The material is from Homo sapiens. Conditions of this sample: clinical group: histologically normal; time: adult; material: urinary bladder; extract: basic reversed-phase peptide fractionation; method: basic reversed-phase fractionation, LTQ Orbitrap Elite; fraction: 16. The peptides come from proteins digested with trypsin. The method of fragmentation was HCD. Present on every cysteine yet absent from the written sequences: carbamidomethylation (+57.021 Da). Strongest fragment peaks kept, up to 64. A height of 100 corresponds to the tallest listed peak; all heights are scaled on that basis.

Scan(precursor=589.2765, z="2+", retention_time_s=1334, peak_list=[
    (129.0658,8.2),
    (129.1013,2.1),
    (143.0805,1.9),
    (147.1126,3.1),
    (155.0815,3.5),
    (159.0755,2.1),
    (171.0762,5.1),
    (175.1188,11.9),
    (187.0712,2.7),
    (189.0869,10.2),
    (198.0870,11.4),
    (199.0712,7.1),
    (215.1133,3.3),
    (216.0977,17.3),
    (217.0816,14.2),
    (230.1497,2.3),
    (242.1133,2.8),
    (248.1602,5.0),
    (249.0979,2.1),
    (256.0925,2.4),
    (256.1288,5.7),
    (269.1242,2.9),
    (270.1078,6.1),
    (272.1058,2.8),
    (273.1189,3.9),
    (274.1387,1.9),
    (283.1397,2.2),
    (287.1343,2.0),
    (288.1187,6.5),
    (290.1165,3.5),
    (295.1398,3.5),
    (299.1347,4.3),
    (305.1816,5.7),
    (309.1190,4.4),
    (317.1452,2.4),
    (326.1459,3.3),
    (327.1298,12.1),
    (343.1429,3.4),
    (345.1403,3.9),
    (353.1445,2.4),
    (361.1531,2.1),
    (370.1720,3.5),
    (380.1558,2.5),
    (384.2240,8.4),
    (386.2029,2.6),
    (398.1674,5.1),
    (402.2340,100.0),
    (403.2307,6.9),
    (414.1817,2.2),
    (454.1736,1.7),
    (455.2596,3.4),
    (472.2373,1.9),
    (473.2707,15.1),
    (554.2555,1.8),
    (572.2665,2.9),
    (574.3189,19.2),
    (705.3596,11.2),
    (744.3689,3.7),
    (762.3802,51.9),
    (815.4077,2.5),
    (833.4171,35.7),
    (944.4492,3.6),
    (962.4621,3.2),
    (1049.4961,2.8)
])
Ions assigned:
y1 +K	147.1126
y2 +T	248.1602
y3 +G	305.1816
y4 +P	402.2340
y5 +A	473.2707
y6 +T	574.3189
y7 +M	705.3596
y8 +G	762.3802
y9 +A	833.4171
y10 +Q(deam)	962.4621
y11 +S	1049.4961
b2 +GA	129.0658
b3 +S	216.0977
b4 +Q(deam)	345.1403
y1-H2O	129.1013
y2-H2O	230.1497
y4-H2O	384.2240
y5-H2O	455.2596
y8-H2O	744.3689
y9-H2O	815.4077
y10-H2O	944.4492
b3-H2O	198.0870
b4-H2O	327.1298
b5-H2O	398.1674
a4	317.1452
int(PG)	155.0815
int(AS)	159.0755
int(SQ(deam)-CO)	189.0869
int(SQ(deam)-H2O)	199.0712
int(SQ(deam))	217.0816
int(PGT)	256.1288
int(ASQ(deam)-H2O)	270.1078
int(GMT-H2O)	272.1058
int(ASQ(deam))	288.1187
int(GMT)	290.1165
int(AGMT)	361.1531
Call: GASQ(deam)AGMTAPGTK
Match probability: 90%
Molecular formula: C47H80N14O19S
Monoisotopic mass: 1176.5445 Da
Intensity explained: 81%
Bond coverage: 11 of 12
Protein: Calponin-1 (CNN1, P51911)
Residues: 213-225
Species: Homo sapiens
Stretches of unproven order: G1-A2